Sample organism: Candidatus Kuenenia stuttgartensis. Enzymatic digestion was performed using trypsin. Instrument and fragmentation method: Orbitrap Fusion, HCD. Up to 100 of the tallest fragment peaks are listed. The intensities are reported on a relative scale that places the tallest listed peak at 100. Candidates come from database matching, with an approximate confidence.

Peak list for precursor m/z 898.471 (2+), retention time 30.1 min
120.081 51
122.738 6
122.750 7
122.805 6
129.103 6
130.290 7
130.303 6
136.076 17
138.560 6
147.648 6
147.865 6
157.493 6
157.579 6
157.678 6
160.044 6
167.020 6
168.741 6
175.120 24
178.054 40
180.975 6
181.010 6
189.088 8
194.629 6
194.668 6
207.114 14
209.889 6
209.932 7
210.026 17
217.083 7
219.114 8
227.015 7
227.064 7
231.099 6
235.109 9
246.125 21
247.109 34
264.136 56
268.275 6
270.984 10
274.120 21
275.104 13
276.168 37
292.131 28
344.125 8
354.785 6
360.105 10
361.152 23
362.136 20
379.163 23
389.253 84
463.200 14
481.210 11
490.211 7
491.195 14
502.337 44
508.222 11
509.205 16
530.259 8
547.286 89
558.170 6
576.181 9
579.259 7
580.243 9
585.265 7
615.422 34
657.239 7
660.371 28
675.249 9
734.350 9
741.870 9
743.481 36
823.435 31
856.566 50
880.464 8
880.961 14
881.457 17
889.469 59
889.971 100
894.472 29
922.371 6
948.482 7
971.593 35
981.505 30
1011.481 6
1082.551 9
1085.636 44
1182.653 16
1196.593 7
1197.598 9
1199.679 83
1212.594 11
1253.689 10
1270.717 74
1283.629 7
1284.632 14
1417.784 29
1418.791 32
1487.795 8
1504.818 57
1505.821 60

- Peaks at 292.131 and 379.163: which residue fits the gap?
  Peak-to-peak difference 87.032; matches serine (S), residue mass 87.032.

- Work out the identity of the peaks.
  889.971 parent-H2O++ isotope | 389.253 y3 | 1199.679 y10 | 1270.717 y11 | 1505.821 y13 isotope | 889.469 parent-H2O++ | 1504.818 y13 | 264.136 a2 | 120.081 imm. F | 856.566 y7 | 1085.636 y9 | 502.337 y4 | 276.168 y2 | 743.481 y6 | 971.593 y8 | 615.422 y5 | 1418.791 y12 isotope | 1417.784 y12 | 292.131 b2 | 175.120 y1 | 361.152 b3-H2O | 379.163 b3 | 274.120 b2-H2O | 362.136 b3-NH3 | 136.076 imm. Y | 1182.653 y10-NH3 | 509.205 b4-NH3 | 207.114 internal SF-CO | 275.104 b2-NH3 | 508.222 b4-H2O | 1253.689 y11-NH3 | 580.243 b5-NH3 | 235.109 internal SF | 1487.795 y13-NH3 | 219.114 internal FA | 579.259 b5-H2O | 922.371 b8-H2O

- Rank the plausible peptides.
  QYSFANNDLQLIITR 99%

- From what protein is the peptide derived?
  Similar to ResB-like c-type cytochrome synthesis protein (resB, Q1PZJ2, Kuenenia stuttgartiensis), residues 454 to 468.

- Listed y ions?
  y1, y2, y3, y4, y5, y6, y7, y8, y9, y10, y11, y12 and y13.

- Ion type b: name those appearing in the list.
  b2 and b3.

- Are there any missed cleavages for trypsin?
  Count: 0.